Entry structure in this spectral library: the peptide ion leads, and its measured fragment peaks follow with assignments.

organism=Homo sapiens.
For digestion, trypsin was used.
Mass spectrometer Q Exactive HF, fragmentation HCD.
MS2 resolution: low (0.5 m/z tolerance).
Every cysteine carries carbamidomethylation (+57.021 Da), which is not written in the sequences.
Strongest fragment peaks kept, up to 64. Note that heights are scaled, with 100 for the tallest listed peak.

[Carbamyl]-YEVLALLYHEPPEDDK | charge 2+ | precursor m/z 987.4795
197.27	11	?
207.26	25	b1
294.88	11	?
297.31	10	?
336.14	62	b2
377.24	15	y3
392.12	10	?
393.29	14	?
425.02	11	?
432.17	13	?
435.26	100	b3
440.23	10	?
447.29	13	?
465.03	10	?
508.34	12	?
548.42	57	b4
549.41	23	b4 isotope
550.31	16	?
572.36	16	?
585.37	10	?
598.56	11	?
603.09	11	?
615.20	12	?
619.38	43	b5
620.40	37	?
654.73	13	?
656.40	26	?
657.41	12	?
658.56	13	?
670.11	24	?
682.34	11	y6-H2O
685.12	15	?
698.35	11	?
700.46	94	y6
701.37	37	y6 isotope
712.36	13	?
720.80	11	?
728.45	10	?
732.46	17	b6
733.71	14	?
760.22	14	?
774.31	10	?
780.59	26	?
811.45	30	?
813.60	10	?
829.41	19	y7
841.56	14	?
845.51	21	b7
884.62	17	y15²⁺
940.08	10	?
965.76	14	?
966.55	15	y8
979.69	13	?
1004.58	13	?
1052.17	10	?
1090.32	10	?
1113.04	15	?
1129.72	14	?
1130.76	15	?
1143.87	10	?
1205.60	11	?
1356.03	16	?
1357.14	28	?
1410.20	10	?
Match confidence: 90%